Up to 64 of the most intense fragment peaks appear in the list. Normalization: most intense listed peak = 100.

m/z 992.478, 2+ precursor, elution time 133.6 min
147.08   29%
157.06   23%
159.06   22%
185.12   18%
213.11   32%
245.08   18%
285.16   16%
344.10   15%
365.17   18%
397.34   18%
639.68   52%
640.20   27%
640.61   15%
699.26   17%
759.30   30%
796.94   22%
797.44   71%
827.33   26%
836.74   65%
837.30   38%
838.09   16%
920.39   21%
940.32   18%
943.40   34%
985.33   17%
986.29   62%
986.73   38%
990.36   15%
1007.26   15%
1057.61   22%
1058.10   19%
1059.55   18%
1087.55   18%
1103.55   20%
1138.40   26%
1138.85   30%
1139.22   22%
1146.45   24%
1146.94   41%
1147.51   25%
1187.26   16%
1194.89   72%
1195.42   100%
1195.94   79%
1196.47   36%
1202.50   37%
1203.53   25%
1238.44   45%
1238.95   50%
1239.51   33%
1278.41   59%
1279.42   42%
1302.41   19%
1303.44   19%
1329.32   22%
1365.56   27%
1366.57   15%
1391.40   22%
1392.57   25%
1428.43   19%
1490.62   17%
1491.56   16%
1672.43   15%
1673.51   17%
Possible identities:
  VIVPFVAC(cam)GDLSAYDSDR (90%)
Elemental formula: C87H134N22O29S
Calculated mass: 1982.9408 Da
Matched intensity: 11%
Bond coverage: 4 of 17
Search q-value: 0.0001
Source protein: tRNA (cytidine(32)/guanosine(34)-2'-O)-methyltransferase (Ftsj1, Q8CBC7)
Protein positions: 231-248
Taxon: Mus musculus
Assigned peaks: 157.06: y1-18, 185.12: a2, 213.11: b2, 836.74: y15^2+, 943.40: b9 or y17^2+, 1329.32: y12, 1428.43: y13

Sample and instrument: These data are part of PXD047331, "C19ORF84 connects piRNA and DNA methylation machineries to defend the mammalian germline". The sample comes from Mus musculus. Proteolysis: trypsin. Recorded with HCD fragmentation (instrument: Orbitrap Fusion Lumos). MS2 resolution: low (0.5 m/z tolerance).